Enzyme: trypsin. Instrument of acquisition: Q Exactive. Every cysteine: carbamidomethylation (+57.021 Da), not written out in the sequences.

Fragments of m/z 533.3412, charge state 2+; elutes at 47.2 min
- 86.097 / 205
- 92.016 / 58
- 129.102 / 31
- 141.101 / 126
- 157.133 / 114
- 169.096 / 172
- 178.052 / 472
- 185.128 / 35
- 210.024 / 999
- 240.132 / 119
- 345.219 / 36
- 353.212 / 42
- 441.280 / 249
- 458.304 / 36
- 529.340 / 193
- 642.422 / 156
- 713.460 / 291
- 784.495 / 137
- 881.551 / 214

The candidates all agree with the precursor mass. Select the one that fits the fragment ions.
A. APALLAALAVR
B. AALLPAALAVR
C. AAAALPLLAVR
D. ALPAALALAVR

Final answer: D, ALPAALALAVR. The counts of b and y ions that match are 7 for A, 3 for B, 2 for C and 10 for D.

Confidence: very strong, 99%
Interpreted peaks: immonium L/I = 86.10; internal-PA-28 = 141.10; a2 = 157.13; internal-PA = 169.10; b2 = 185.13; internal-PAA = 240.13; y3 = 345.22; b4 = 353.21; y9^2 = 441.28; y4 = 458.30; y5 = 529.34; y6 = 642.42; y7 = 713.46; y8 = 784.50; y9 = 881.55